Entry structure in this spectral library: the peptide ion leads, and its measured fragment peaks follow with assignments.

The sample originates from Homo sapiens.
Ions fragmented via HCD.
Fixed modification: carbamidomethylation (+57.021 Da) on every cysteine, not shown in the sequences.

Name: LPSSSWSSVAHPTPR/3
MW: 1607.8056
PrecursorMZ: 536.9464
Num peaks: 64
110.073 319 Imm-H
129.104 164
130.067 67
130.088 53
147.115 89
149.047 71
157.099 152 internal PS-CO
159.094 197 Imm-W
167.058 68
175.121 30 y1
183.151 171 a2
185.094 151 internal PS
199.183 300
211.147 130 b2
212.105 27
227.179 28
239.097 28
240.137 50
246.127 56 internal SW-CO
254.116 70
255.148 60 y2-NH3
260.199 31
272.176 110 y2
274.123 52 internal SW
281.055 32
299.066 431
343.146 30
359.032 72
373.224 26 y3
415.042 170
426.251 74
430.180 29
432.744 56 y8++
452.268 125 y4-H2O
470.278 999 y4
476.259 82 y9++
499.254 150 y14+++
499.924 102
503.111 27
517.254 30
559.328 31
569.303 77 y10++
598.273 26
607.339 316 y5
612.816 54 y11++
627.840 50
656.332 117 y12++
678.375 288 y6
681.343 30
681.843 97
683.368 40
690.852 88 y13-H2O++
699.853 310 y13++
739.876 27 y14-NH3++
748.379 100 y14++
777.447 90 y7
857.479 162
864.482 210 y8
889.422 26
901.438 29
929.424 51
930.468 62
951.509 296 y9
1137.589 61 y10
Assignment confidence: near certain

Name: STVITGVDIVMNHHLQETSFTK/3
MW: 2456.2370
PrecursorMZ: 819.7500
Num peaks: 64
136.076 46
161.093 27 a2
171.077 54 b2-H2O
185.166 47 internal VI-CO
189.088 116 b2
201.125 48 internal TV
204.135 21
213.088 22
213.160 25 internal VI
215.140 59 internal IT
225.124 21
248.162 17 y2
270.146 461 b3-H2O
270.173 21
288.156 365 b3
314.209 24 internal TVI
333.179 25
360.720 19
373.247 73 a4
389.208 20
401.240 139 b4
465.202 18 internal ETSF
466.269 24
484.280 78 b5-H2O
502.291 92 b5
674.379 17
686.346 25
686.684 82
686.800 18
720.437 18
724.036 102 y19+++
736.860 61 y12++
744.350 21
751.731 25
757.062 137 y20+++
773.410 20 b8
786.389 53 y13++
790.745 19 y21+++
791.410 19
808.090 18
808.413 21
810.404 24
813.407 51
813.744 95 parent-H2O+++
814.089 82 parent-NH3+++
814.423 145 parent-NH3+++ isotope
842.937 73 y14++
843.927 76
856.899 185
857.913 49
900.442 217 y15++
949.979 124 y16++
969.982 21 y17-NH3++
978.489 610 y17++
1020.515 71
1021.532 35
1029.014 999 y18++
1031.032 57
1077.066 22
1085.555 504 y19++
1090.586 19
1098.541 19
1135.086 186 y20++
1341.655 19 y11
Assignment confidence: very likely

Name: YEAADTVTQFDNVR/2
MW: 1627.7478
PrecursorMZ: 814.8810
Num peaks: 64
129.102 29
133.061 29
136.076 436 Imm-Y
143.081 26 internal AA
147.113 26
175.119 154 y1
187.144 31
200.140 23
201.087 33 internal EA
201.124 57 internal TV
202.086 29
215.139 36
217.082 24 internal DT
229.117 25
244.092 80
245.076 25
258.109 64 internal AAD
265.118 511 a2
270.109 117 internal ADT-H2O
274.187 34 y2
288.120 24 internal ADT
293.113 698 b2
341.145 36
344.181 76
358.159 38
359.158 86 internal AADT
364.150 394 b3
369.138 29
387.149 32 internal EAAD
388.230 195 y3
435.188 35 b4
440.218 61 y7++
455.214 31
503.255 118 y4
540.312 32
550.211 62 b5
633.246 62 b6-H2O
650.323 254 y5
651.247 25
662.348 73
670.314 33
700.288 24
761.364 30 y6-NH3
778.383 275 y6
784.400 25
817.385 27
835.414 32
843.907 33
844.406 69
862.403 31 y7-NH3
879.431 999 y7
887.425 104
888.415 29
943.958 28
978.505 367 y8
1001.527 35
1079.547 433 y9
1194.300 25
1194.571 499 y10
1247.619 31
1256.593 29
1265.605 327 y11
1336.653 421 y12
1465.689 28 y13
Assignment confidence: near certain

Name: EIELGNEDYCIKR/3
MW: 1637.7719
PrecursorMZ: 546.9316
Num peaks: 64
120.081 211
127.051 84
129.066 108
129.102 123
136.076 488 Imm-Y
147.113 229
159.092 278
172.071 221 internal GN
175.071 109
175.120 432 y1
185.056 75
187.107 72
197.129 912
201.123 224
213.087 86
215.139 989 a2
217.082 73
225.124 390 b2-H2O
226.120 62
240.134 73
243.134 268 b2
251.101 70
262.151 999
303.212 100 y2
314.098 236
332.110 66
339.203 96
341.219 199
350.687 79
354.166 325 b3-H2O
360.153 181
370.199 117 y5++
375.234 94
446.272 323
483.229 347 y7-H2O++
492.235 200 y7++
540.746 74 y8-NH3++
541.308 101
549.258 124 y8++
569.253 238 y9-NH3++
574.331 554
576.326 334 y4
577.765 878 y9++
625.800 80 y10-NH3++
634.305 476 y10++
654.391 75
661.361 79
676.352 204
689.824 222 y11-H2O++
698.835 88 y11++
699.343 95 y11++ isotope
700.367 91
722.356 75 y5-NH3
726.365 92
739.393 457 y5
760.408 595
775.432 70
787.405 92
805.415 127
854.420 344 y6
983.460 266 y7
1097.531 103
1154.512 120 y9
1155.530 86
Assignment confidence: near certain